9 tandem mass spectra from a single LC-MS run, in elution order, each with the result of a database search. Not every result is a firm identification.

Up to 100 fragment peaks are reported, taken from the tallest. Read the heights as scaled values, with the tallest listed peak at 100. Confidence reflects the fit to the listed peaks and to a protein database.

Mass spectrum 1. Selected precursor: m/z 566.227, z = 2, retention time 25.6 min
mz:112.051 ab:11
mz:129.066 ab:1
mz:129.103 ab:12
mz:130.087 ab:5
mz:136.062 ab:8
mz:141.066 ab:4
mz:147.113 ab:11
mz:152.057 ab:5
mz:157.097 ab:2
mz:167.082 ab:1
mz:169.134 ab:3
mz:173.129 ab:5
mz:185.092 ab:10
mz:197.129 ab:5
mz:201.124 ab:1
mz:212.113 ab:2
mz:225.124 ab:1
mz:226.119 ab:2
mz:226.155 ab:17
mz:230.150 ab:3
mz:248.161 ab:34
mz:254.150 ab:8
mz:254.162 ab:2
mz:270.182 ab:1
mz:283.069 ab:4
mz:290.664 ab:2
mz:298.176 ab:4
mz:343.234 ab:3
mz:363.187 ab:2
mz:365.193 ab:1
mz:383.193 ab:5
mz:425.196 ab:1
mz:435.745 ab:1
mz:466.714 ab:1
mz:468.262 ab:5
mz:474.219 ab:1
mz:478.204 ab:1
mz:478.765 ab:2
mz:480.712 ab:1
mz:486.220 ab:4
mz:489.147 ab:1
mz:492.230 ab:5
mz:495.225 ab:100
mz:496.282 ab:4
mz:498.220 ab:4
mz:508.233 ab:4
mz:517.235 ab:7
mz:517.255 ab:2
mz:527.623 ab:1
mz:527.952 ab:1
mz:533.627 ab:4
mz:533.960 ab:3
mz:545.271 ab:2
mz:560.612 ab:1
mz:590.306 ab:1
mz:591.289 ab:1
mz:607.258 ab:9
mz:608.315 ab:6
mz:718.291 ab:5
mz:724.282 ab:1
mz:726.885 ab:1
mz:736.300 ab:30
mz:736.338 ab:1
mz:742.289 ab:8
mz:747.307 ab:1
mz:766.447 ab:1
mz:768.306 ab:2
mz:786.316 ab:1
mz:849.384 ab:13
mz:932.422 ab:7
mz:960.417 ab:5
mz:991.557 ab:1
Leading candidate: TT(+79.97)IEDEDTK
Assignment confidence: fairly confident
Runners-up: T(+79.97)TIEDEDTK (doubtful)
Same sequence; the site is what is uncertain.
Monoisotopic mass: 1130.4380 Da; Backbone bonds with an ion: 7 of 8
Labelled peaks (first sequence): 147.113 = y1, 248.161 = y2, 363.187 = y3, 492.230 = y4, 607.258 = y5, 736.300 = y6, 849.384 = y7, 425.196 = y7^2+, 283.069 = b2, 129.103 = y1-H2O, 130.087 = y1-NH3, 230.150 = y2-H2O, 474.219 = y4-H2O, 718.291 = y6-H2O, 932.422 = y8-H3PO4, 466.714 = y8-H3PO4^2+, 185.092 = b2-H3PO4, 298.176 = b3-H3PO4, 786.316 = b7-H3PO4, 517.235 = p-H3PO4^2+, 489.147 = EDED internal

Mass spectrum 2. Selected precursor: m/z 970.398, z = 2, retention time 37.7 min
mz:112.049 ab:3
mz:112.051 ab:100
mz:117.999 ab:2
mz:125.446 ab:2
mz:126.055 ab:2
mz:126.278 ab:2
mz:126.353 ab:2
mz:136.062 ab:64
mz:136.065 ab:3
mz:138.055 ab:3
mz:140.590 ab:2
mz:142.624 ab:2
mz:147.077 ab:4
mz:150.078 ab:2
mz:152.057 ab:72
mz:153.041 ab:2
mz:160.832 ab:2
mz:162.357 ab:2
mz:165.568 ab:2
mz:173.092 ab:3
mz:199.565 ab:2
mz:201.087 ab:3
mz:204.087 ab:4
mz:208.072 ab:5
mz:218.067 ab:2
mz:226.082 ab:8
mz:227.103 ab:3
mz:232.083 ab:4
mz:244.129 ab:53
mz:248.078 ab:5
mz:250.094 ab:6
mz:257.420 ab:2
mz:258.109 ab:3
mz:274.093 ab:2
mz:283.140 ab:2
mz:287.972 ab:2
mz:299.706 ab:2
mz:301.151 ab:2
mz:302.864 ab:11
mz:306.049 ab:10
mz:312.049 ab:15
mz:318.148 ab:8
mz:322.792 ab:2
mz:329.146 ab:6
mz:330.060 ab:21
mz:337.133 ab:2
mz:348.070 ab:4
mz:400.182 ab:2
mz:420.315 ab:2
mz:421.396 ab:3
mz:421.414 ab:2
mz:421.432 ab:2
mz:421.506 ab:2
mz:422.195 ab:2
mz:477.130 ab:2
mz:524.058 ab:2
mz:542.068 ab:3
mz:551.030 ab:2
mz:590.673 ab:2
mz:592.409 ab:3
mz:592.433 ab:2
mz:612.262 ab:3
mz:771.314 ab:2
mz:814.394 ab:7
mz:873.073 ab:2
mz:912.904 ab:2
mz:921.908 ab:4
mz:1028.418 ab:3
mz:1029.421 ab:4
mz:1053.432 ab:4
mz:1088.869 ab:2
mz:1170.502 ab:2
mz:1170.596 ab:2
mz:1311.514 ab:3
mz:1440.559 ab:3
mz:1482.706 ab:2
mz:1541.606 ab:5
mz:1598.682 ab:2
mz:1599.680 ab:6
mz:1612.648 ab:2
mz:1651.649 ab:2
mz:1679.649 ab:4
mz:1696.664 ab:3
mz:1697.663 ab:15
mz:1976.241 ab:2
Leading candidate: AEGAATEEEGT(+79.97)PKESEPQ
Assignment confidence: leaning
Runners-up: AEGAAT(+79.97)EEEGTPKESEPQ (doubtful)
Same sequence; the site is what is uncertain.
Labelled peaks (first sequence): 147.077 = y1, 244.129 = y2, 814.394 = y7, 201.087 = b2, 258.109 = b3, 329.146 = b4, 400.182 = b5, 1696.664 = b16, 227.103 = y2-NH3, 612.262 = b7-H2O, 1028.418 = b11-H3PO4, 1598.682 = b16-H3PO4, 173.092 = a2, 301.151 = a4, 1029.421 = b11-H3PO4 M+1

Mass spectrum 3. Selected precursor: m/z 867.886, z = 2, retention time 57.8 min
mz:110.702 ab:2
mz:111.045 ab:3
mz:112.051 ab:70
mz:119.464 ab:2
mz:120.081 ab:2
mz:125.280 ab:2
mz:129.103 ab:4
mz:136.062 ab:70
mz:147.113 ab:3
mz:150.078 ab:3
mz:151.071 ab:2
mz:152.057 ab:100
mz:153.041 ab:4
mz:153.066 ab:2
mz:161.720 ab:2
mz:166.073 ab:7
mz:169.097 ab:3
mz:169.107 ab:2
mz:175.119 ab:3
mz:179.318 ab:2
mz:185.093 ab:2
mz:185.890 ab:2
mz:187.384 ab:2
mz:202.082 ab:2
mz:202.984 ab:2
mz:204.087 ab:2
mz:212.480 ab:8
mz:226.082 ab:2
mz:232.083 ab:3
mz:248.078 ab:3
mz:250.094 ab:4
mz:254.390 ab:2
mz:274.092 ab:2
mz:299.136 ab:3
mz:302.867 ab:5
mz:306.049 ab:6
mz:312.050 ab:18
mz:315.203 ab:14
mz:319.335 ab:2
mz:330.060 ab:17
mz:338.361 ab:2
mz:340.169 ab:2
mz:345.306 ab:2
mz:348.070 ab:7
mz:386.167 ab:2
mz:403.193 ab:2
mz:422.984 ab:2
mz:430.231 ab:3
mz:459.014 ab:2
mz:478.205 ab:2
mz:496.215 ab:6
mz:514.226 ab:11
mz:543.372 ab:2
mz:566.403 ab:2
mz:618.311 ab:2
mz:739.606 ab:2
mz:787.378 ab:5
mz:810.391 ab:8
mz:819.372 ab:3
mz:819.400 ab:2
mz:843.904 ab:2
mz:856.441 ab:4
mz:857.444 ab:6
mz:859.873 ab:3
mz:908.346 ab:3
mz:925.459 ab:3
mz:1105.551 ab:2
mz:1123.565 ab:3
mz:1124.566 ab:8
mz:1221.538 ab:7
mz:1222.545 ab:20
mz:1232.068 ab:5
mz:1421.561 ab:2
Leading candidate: PSNSQPTS(+79.97)PSLEDPAK
Assignment confidence: leaning
Runners-up: PSNSQPT(+79.97)SPSLEDPAK (doubtful)
Same sequence; the site is what is uncertain.
Labelled peaks (first sequence): 147.113 = y1, 315.203 = y3, 430.231 = y4, 856.441 = y8, 1221.538 = y11, 185.093 = b2, 299.136 = b3, 386.167 = b4, 514.226 = b5, 129.103 = y1-H2O, 925.459 = y9-H3PO4, 1123.565 = y11-H3PO4, 496.215 = b5-H2O

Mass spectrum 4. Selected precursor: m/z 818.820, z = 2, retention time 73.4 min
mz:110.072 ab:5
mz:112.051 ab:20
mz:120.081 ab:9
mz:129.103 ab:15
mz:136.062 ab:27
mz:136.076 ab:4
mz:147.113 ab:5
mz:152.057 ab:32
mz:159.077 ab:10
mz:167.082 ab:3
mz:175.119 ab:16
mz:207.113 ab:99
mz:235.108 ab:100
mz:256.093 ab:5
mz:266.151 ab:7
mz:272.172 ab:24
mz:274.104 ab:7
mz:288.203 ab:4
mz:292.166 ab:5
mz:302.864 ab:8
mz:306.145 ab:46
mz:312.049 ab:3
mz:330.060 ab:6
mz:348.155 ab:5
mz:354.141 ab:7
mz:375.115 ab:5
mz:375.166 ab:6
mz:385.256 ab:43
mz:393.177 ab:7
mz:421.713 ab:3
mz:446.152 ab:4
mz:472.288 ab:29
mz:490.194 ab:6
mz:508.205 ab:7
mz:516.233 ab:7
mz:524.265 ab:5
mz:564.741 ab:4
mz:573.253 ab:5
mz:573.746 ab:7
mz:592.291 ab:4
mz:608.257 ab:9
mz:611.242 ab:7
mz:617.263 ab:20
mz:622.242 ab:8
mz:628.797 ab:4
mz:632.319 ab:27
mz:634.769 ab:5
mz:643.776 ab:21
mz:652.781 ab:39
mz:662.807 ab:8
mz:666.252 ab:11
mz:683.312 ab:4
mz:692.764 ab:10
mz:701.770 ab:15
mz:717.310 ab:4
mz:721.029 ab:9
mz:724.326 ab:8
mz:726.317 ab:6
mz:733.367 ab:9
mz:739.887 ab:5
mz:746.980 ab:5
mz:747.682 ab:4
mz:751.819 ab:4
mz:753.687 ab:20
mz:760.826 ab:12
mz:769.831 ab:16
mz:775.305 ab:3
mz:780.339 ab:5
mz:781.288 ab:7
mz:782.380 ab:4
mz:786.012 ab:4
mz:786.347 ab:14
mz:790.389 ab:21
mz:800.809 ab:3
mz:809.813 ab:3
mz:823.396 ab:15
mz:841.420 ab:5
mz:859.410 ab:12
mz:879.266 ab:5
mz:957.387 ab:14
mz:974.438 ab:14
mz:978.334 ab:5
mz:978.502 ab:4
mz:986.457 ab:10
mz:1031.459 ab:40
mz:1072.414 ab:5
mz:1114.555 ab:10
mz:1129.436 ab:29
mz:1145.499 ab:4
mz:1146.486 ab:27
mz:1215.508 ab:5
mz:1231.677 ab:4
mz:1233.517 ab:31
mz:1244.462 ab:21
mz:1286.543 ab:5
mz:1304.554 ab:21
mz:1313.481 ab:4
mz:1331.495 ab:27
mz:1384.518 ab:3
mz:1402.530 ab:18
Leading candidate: SFASDGDS(+79.97)GTC(+57.02)SPLR
Assignment confidence: confident
Monoisotopic mass: 1635.6236 Da; Backbone bonds with an ion: 14 of 14
Labelled peaks: 175.119 = y1, 288.203 = y2, 385.256 = y3, 472.288 = y4, 632.319 = y5, 733.367 = y6, 790.389 = y7, 957.387 = y8, 1072.414 = y9, 1129.436 = y10, 1244.462 = y11, 1331.495 = y12, 666.252 = y12^2+, 1402.530 = y13, 701.770 = y13^2+, 775.305 = y14^2+, 235.108 = b2, 306.145 = b3, 393.177 = b4, 508.205 = b5, 859.410 = y8-H3PO4, 974.438 = y9-H3PO4, 1031.459 = y10-H3PO4, 516.233 = y10-H3PO4^2+, 1146.486 = y11-H3PO4, 573.746 = y11-H3PO4^2+, 1233.517 = y12-H3PO4, 1313.481 = y12-H2O, 617.263 = y12-H3PO4^2+, 1304.554 = y13-H3PO4, 1384.518 = y13-H2O, 652.781 = y13-H3PO4^2+, 692.764 = y13-H2O^2+, 726.317 = y14-H3PO4^2+, 375.166 = b4-H2O, 490.194 = b5-H2O, 207.113 = a2, 769.831 = p-H3PO4^2+, 809.813 = p-H2O^2+, 159.077 = AS internal, 256.093 = ASD-H2O internal, 274.104 = ASD internal, 375.115 = SDGD internal, 120.081 = Imm-F

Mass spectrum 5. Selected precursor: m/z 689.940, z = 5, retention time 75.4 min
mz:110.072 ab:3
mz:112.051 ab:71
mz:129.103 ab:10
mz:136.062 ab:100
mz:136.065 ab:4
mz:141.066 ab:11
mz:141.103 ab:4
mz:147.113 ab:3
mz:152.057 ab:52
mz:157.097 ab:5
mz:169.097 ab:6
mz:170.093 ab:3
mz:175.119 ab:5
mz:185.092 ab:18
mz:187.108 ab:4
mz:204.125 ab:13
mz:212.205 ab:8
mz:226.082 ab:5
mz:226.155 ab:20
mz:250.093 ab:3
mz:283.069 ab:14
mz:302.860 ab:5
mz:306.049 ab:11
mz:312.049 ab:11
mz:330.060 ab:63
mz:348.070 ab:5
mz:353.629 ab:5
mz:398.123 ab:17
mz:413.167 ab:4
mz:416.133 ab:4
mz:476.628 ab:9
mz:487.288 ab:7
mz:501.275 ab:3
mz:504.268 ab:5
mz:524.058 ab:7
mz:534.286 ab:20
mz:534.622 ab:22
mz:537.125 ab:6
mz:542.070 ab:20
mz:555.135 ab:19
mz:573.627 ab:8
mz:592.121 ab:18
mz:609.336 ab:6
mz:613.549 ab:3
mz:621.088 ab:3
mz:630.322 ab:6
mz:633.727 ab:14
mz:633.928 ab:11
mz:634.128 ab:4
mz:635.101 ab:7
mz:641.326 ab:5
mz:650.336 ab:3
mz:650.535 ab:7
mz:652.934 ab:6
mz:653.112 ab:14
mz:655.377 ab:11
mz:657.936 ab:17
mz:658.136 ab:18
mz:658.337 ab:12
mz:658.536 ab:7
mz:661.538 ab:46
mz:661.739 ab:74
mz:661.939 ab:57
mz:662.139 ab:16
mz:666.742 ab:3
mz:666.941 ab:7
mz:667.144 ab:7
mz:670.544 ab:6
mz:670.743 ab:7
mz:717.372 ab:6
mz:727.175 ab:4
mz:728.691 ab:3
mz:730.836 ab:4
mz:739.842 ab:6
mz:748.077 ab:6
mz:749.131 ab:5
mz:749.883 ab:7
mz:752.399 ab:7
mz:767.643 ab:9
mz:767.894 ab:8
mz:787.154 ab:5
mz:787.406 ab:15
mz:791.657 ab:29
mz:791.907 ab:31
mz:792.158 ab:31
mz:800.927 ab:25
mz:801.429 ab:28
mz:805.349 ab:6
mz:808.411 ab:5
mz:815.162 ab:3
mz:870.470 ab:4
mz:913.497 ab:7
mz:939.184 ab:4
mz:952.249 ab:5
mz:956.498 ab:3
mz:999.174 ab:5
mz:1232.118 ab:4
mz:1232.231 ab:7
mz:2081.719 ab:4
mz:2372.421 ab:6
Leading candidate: T(+79.97)TPAEN(+0.98)GVNHTTTLTPKPPSQALHSQPAPGSVK isolated at M+1
Assignment confidence: leaning
Runners-up: T(+79.97)TPAENGVN(+0.98)HTTTLTPKPPSQALHSQPAPGSVK isolated at M+1 (doubtful)
Labelled peaks (first sequence): 147.113 = y1, 487.288 = y5, 655.377 = y7, 870.470 = y9, 504.268 = y10^2+, 752.399 = y15^2+, 800.927 = y16^2+, 534.286 = y16^3+, 913.497 = y18^2+, 609.336 = y18^3+, 748.077 = y22^3+, 283.069 = b2, 129.103 = y1-H2O, 187.108 = y4-NH3^2+, 185.092 = b2-H3PO4, 110.072 = Imm-H, 534.622 = y16^3+ M+1, 801.429 = y16^2+ M+1

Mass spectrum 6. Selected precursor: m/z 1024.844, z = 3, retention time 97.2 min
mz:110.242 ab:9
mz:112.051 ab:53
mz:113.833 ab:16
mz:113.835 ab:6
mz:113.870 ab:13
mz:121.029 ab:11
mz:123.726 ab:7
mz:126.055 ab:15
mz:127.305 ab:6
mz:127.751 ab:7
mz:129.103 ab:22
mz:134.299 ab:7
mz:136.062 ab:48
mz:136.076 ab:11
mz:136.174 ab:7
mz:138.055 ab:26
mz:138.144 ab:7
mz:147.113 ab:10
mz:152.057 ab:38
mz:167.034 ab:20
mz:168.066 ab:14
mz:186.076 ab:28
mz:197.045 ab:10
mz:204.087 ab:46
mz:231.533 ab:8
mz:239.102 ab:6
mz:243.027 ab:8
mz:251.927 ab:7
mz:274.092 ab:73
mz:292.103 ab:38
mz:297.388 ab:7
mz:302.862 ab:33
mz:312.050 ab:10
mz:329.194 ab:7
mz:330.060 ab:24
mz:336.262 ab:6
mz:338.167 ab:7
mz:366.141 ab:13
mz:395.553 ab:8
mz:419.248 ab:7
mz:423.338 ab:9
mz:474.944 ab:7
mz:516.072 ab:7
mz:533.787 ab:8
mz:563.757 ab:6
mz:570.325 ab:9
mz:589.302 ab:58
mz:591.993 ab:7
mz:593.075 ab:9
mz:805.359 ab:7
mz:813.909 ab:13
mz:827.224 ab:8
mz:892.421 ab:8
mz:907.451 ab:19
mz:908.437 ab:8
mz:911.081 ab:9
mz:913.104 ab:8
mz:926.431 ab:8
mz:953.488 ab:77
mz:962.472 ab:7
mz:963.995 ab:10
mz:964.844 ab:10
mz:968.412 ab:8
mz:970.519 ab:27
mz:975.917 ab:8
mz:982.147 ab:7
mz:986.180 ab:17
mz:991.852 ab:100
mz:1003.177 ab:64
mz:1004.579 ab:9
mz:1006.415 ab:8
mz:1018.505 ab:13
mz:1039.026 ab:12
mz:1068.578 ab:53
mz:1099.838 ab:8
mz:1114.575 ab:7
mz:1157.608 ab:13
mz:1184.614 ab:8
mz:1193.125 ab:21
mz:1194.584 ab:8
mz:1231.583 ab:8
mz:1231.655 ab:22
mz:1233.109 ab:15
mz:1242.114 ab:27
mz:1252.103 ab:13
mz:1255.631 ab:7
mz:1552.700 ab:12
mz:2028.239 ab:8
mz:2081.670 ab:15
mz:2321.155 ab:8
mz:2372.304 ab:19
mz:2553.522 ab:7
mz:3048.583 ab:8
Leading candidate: KQELANSSDATLPDRPLS(+79.97)PPLTAPPTM(+15.99)K isolated at M+1
Assignment confidence: fairly confident
Monoisotopic mass: 3070.5046 Da; Backbone bonds with an ion: 8 of 27
Labelled peaks: 147.113 = y1, 589.302 = y5, 1068.578 = y10, 907.451 = y16^2+, 963.995 = y17^2+, 1194.584 = y22^2+, 570.325 = b5, 813.909 = b15^2+, 1242.114 = b23^2+, 129.103 = y1-H2O, 1004.579 = y10-CH4SO, 953.488 = b18-H3PO4^2+, 1157.608 = b22-H3PO4^2+, 1193.125 = b23-H3PO4^2+, 1233.109 = b23-H2O^2+, 991.852 = p-H3PO4^3+, 1003.177 = p-CH4SO^3+, 1018.505 = p-H2O^3+

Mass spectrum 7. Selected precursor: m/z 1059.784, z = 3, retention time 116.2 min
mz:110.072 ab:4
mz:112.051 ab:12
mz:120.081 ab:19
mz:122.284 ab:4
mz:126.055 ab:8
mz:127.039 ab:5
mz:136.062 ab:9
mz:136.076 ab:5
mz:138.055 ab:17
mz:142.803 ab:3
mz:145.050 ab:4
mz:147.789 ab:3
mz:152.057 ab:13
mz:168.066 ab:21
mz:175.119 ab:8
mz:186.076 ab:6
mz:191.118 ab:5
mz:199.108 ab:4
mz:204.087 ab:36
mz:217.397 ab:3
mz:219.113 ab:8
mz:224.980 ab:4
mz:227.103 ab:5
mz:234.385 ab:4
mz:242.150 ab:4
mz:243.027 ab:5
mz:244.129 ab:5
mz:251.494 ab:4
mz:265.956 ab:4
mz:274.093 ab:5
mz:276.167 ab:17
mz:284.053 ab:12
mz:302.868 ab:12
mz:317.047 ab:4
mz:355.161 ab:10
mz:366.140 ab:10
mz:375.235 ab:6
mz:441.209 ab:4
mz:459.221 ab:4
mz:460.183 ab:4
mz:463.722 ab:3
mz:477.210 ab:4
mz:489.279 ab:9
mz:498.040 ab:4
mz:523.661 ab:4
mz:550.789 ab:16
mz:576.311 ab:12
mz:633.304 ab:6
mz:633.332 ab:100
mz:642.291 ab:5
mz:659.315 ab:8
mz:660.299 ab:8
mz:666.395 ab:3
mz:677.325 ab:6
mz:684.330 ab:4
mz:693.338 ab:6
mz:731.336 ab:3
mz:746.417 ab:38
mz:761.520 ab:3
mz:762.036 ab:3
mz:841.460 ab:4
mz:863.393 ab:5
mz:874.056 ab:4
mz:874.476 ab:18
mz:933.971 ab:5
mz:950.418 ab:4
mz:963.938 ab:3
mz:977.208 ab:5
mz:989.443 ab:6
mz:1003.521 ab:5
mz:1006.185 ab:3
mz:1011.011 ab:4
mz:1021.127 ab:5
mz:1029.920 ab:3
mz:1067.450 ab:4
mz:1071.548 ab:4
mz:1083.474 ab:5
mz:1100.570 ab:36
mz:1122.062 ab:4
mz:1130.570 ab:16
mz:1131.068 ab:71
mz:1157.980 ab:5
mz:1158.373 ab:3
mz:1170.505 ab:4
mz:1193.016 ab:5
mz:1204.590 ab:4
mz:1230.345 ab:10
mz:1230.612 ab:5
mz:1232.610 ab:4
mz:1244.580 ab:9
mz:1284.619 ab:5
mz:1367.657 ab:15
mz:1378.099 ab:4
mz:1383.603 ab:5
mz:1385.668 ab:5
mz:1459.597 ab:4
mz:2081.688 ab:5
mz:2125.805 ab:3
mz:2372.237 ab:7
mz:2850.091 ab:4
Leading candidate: FASGNTVADGYSSSDSFTS(+79.97)DPEQIGSNVTR isolated at M+1
Assignment confidence: fairly confident
Runners-up: FASGNTVADGYSSSDSFT(+79.97)SDPEQIGSNVTR isolated at M+1 (doubtful)
Same sequence; the site is what is uncertain.
Monoisotopic mass: 3175.3255 Da; Backbone bonds with an ion: 17 of 29
Labelled peaks (first sequence): 175.119 = y1, 276.167 = y2, 375.235 = y3, 489.279 = y4, 576.311 = y5, 633.332 = y6, 746.417 = y7, 874.476 = y8, 1003.521 = y9, 1100.570 = y10, 550.789 = y10^2+, 219.113 = b2, 477.210 = b5, 677.325 = b7, 863.393 = b9, 1083.474 = b11, 1170.505 = b12, 1459.597 = b15, 1284.619 = y12-H3PO4, 1385.668 = y13-H3PO4, 693.338 = y13-H3PO4^2+, 460.183 = b5-NH3, 659.315 = b7-H2O, 660.299 = b7-NH3, 731.336 = b8-NH3, 191.118 = a2, 199.108 = PE-CO internal, 227.103 = PE internal, 242.150 = QI internal, 355.161 = PEQ internal, 120.081 = Imm-F, 136.076 = Imm-Y

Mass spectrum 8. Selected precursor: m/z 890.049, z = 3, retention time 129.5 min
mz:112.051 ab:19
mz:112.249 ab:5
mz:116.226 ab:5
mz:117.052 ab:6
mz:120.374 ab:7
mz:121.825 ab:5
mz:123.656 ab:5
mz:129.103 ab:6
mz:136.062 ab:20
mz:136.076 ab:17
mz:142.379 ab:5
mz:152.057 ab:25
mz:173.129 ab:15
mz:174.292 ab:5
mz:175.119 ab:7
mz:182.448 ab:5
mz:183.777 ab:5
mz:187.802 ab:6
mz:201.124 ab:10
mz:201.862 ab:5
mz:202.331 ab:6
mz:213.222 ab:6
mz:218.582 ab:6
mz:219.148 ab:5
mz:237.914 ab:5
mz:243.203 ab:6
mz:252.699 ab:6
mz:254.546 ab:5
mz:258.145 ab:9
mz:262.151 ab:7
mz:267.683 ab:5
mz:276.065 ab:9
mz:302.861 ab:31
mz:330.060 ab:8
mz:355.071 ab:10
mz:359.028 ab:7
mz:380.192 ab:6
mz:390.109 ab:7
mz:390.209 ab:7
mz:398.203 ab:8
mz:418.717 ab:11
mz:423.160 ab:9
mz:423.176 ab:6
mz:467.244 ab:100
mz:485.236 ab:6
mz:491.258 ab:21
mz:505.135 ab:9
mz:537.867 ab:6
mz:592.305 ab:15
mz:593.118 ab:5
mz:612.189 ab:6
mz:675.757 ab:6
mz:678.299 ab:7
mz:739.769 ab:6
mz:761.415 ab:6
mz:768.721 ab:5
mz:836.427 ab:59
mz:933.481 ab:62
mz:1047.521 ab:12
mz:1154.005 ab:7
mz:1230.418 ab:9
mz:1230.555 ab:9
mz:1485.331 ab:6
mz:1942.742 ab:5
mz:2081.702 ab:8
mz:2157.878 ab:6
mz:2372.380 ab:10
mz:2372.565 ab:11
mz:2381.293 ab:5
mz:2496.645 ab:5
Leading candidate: SIGS(+79.97)ASSIDGLYDC(+57.02)DNPPFTTQSR
Assignment confidence: doubtful
Runners-up: SIGSAS(+79.97)SIDGLYDC(+57.02)DNPPFTTQSR (doubtful); SIGSASS(+79.97)IDGLYDC(+57.02)DNPPFTTQSR (doubtful); SIGSASSIDGLY(+79.97)DC(+57.02)DNPPFTTQSR (doubtful)
Same sequence; the site is what is uncertain.
Labelled peaks (first sequence): 175.119 = y1, 262.151 = y2, 390.209 = y3, 491.258 = y4, 592.305 = y5, 836.427 = y7, 418.717 = y7^2+, 933.481 = y8, 467.244 = y8^2+, 1047.521 = y9, 201.124 = b2, 258.145 = b3, 398.203 = b5-H3PO4, 485.236 = b6-H3PO4, 173.129 = a2, 276.065 = DC(+57.02) internal, 390.109 = C(+57.02)DN internal, 505.135 = DC(+57.02)DN internal, 136.076 = Imm-Y

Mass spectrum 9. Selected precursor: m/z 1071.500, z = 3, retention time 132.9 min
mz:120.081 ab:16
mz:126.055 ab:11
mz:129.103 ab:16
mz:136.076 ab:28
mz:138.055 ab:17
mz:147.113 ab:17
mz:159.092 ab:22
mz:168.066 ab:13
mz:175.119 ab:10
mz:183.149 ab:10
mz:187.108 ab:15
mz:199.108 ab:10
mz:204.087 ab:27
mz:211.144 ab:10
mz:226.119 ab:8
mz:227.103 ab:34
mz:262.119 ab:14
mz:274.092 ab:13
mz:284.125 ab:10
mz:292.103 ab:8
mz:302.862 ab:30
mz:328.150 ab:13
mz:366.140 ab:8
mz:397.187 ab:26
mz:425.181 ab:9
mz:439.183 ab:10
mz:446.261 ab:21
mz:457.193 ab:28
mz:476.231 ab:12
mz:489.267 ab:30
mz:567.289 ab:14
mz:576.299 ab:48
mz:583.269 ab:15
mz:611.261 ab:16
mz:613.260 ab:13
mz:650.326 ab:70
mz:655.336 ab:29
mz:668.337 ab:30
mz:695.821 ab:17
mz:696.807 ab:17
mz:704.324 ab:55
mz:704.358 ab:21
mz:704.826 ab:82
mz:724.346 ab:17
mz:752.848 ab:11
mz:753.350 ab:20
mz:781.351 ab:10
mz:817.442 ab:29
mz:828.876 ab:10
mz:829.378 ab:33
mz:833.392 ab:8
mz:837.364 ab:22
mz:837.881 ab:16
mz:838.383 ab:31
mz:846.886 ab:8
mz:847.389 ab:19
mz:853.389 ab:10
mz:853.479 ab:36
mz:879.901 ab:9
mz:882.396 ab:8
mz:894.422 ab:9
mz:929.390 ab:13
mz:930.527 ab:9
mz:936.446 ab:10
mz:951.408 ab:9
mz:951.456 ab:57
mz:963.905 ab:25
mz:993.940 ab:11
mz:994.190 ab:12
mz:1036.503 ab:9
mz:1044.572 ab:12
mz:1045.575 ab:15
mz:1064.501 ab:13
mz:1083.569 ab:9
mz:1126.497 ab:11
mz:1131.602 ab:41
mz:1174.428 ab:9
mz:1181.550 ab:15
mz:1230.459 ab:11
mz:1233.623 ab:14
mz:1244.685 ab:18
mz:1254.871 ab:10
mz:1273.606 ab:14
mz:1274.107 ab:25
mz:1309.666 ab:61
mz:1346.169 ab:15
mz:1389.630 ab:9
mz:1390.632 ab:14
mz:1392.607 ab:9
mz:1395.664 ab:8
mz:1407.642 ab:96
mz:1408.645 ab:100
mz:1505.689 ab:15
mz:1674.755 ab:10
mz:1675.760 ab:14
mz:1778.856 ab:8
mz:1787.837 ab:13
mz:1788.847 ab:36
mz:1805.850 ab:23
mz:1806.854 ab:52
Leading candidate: FGGYWIEGTNHEITSIPETEPLQS(+79.97)PTTK
Assignment confidence: fairly confident
Monoisotopic mass: 3211.4751 Da; Backbone bonds with an ion: 13 of 27
Labelled peaks: 147.113 = y1, 446.261 = y4, 613.260 = y5, 951.456 = y8, 476.231 = y8^2+, 1181.550 = y10, 1407.642 = y12, 704.324 = y12^2+, 262.119 = b3, 425.181 = b4, 611.261 = b5, 724.346 = b6, 853.389 = b7, 752.848 = b13^2+, 846.886 = b15^2+, 1805.850 = b16, 129.103 = y1-H2O, 853.479 = y8-H3PO4, 1083.569 = y10-H3PO4, 1309.666 = y12-H3PO4, 1389.630 = y12-H2O, 655.336 = y12-H3PO4^2+, 1674.755 = b15-H2O, 837.881 = b15-H2O^2+, 1787.837 = b16-H2O, 894.422 = b16-H2O^2+, 397.187 = a4, 583.269 = a5, 328.150 = PET internal, 457.193 = PETE internal, 120.081 = Imm-F, 136.076 = Imm-Y, 159.092 = Imm-W, 704.826 = y12^2+ M+1, 838.383 = b15-H2O^2+ M+1, 1390.632 = y12-H2O M+1, 1408.645 = y12 M+1, 1675.760 = b15-H2O M+1

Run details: Material from Homo sapiens was analysed. Cryostat sections lysed in SDS/DTT, alkylated, ethanol precipitated; lysines chemically acetylated with NAS-d3 for global/acetylome, or Fe(III)-IMAC phosphopeptide enrichment; tryptic digestion; nanoLC C18 on Q Exactive HF-X, top20 or top15 DDA. Sample conditions: material: brain tissue, entorhinal cortex; clinical group: Alzheimer's disease (Braak stage III-IV); extract: Fe(III)-IMAC phosphopeptide enrichment. The enzyme used for digestion was trypsin. Fragmentation: HCD.